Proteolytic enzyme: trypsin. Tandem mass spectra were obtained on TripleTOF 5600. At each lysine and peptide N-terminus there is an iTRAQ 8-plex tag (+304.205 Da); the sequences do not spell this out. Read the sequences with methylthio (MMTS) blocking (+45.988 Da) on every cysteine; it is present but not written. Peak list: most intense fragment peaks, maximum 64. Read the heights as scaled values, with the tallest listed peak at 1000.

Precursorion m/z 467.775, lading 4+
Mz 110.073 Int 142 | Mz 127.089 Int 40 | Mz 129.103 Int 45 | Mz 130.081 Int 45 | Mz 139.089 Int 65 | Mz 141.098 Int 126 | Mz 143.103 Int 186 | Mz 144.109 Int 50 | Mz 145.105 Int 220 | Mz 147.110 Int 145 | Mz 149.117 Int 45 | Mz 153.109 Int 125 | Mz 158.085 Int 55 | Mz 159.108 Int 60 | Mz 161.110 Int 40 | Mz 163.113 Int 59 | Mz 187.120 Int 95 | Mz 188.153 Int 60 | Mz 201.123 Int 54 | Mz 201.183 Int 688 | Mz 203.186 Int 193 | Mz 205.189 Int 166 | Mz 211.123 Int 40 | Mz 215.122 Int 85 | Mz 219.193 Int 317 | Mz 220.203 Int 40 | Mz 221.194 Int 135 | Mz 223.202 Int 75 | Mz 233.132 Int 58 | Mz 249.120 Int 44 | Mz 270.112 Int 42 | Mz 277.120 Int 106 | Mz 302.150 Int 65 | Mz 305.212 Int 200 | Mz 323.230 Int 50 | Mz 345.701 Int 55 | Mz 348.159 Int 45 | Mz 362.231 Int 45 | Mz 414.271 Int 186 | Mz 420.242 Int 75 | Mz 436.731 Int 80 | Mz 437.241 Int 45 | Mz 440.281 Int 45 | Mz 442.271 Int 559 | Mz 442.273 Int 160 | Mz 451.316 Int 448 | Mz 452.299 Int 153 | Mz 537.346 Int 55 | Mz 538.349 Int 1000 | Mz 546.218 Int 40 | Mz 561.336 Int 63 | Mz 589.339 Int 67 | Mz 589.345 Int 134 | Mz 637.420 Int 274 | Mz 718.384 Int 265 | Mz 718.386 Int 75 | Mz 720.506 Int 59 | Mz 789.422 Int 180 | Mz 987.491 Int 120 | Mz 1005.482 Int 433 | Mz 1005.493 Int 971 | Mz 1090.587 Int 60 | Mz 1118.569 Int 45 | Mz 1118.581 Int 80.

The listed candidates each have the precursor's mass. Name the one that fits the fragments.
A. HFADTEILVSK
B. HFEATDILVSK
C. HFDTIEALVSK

B: HFEATDILVSK. b and y ions matched to peaks: 7 for A, 9 for B and 6 for C.

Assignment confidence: very high
Identified fragments:
* 451.32 = y1
* 538.35 = y2
* 637.42 = y3
* 442.27 = b1
* 589.34 = b2
* 718.38 = b3
* 789.42 = b4
* 1005.49 = b6
* 1118.58 = b7
* 436.73 = b5-H2O²⁺
* 987.49 = b6-H2O
* 414.27 = a1
* 561.34 = a2
* 1090.59 = a7
* 277.12 = int. FE
* 110.07 = imm. H
* 305.21 = whole tag